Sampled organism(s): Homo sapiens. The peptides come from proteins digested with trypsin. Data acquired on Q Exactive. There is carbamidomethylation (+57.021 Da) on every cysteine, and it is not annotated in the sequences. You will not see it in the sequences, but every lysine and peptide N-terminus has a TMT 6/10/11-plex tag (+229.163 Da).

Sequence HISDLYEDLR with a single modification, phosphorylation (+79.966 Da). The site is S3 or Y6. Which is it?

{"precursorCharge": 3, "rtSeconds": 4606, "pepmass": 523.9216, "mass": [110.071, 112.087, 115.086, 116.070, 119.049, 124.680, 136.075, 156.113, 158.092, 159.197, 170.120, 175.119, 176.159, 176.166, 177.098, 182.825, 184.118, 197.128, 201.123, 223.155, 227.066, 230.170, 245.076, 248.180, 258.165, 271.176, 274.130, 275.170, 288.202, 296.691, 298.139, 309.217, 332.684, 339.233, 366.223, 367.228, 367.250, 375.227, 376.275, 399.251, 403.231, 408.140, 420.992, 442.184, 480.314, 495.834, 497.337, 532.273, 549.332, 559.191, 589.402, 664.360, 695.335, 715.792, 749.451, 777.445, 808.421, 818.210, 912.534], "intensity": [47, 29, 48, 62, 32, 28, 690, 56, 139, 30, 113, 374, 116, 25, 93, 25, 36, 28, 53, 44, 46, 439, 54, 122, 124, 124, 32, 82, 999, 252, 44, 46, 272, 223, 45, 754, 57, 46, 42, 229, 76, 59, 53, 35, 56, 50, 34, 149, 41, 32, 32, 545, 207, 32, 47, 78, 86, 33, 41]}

Ion(s) y_5 at 695.335 and y_6 at 808.421: match for S3, no match for Y6. The site of modification is S3; the peptide is HIS(+79.97)DLYEDLR.

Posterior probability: 99%
Peaks accounted for: 110.071 -> immonium H | 112.087 -> immonium R-NH3 | 136.075 -> immonium Y | 158.092 -> y_1-NH3 | 175.119 -> y_1 | 184.118 -> b_1++ | 227.066 -> int ED-H2O | 230.170 -> tag ion | 245.076 -> int ED | 271.176 -> y_2-NH3 | 275.170 -> b_3-H3PO4++ | 288.202 -> y_2 | 332.684 -> b_4-H3PO4++ | 339.233 -> a_1 | 367.228 -> b_1 | 403.231 -> y_3 | 408.140 -> int YED | 480.314 -> b_2 | 532.273 -> y_4 | 549.332 -> b_3-H3PO4 | 664.360 -> b_4-H3PO4 | 695.335 -> y_5 | 777.445 -> b_5-H3PO4 | 808.421 -> y_6